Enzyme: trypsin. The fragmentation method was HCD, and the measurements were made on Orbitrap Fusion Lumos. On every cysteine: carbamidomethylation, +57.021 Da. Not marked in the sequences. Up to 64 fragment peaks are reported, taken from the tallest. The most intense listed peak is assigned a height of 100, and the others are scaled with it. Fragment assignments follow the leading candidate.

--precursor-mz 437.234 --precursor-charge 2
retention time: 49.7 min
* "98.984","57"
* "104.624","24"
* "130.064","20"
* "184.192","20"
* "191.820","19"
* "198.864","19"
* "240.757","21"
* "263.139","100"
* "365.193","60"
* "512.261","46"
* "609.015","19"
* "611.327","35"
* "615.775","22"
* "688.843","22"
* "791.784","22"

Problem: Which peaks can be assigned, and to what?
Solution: 263.139 [y2] | 365.193 [b3] | 512.261 [b4] | 611.327 [b5]

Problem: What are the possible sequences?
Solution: NIHFVPF (prob. 0.90)